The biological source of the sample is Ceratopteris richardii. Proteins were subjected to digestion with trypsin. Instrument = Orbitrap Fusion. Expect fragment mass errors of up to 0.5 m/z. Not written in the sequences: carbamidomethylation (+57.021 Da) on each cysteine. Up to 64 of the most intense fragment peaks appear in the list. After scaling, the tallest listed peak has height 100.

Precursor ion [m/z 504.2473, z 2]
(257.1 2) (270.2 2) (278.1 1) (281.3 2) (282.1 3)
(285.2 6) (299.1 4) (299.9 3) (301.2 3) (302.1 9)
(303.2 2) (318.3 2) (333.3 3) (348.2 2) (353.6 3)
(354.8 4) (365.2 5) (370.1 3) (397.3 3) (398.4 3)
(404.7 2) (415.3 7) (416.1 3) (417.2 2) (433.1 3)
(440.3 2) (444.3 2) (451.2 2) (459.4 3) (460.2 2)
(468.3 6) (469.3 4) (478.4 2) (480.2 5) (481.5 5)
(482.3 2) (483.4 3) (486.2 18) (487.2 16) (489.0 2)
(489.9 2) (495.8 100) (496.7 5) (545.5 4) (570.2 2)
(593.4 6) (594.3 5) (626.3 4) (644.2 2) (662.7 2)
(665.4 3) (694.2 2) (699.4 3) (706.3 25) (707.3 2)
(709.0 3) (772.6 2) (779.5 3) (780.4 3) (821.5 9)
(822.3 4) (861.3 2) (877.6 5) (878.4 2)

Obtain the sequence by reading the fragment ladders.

Neutral precursor mass: 1006.480 Da, from m/z 504.2473 at charge 2+.

y ions read from the C-terminal end; the starting point is water plus a proton (19.018):
y? 365.2: +346.2 = a gap consistent with C(+57.02) + W
y? 480.2: +115.0 = D
y? 593.4: +113.2 = L/I
y? 706.3: +112.9 = L/I
y? 821.5: +115.2 = D
Spacing between the final y ion and MH+: 186.0 = W

Starting from a proton (1.007), the b series reads from the N-terminus:
b2 302.1: +301.1 = a gap consistent with D + W
b3 415.3: +113.2 = L/I
b? 861.3: +446.0 = a stretch that the mass alone does not identify
Last b -> MH+ - H2O (whole peptide): 128.2 = K/Q

Given the precursor mass, the b ion at 861.3 and the y ion at 365.2 break bonds that are 218.0 apart: a gap consistent with A + F, or A + M(+15.99), or M + S

These steps get as far as WDLLD[218.0](K/Q), leaving the gaps open. Leu and Ile weigh the same, so both are written L.

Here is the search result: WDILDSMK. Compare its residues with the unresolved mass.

SM accounts for the 218.0 gap (calc. 218.073).
Whole peptide: calculated 1006.479 Da, measured 1006.480.

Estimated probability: 0.99
What each peak is:
* 365.2 = y3
* 480.2 = y4
* 593.4 = y5
* 706.3 = y6
* 821.5 = y7
* 302.1 = b2
* 415.3 = b3
* 861.3 = b7
* 397.3 = b3-H2O
* 707.3 = y6 isotope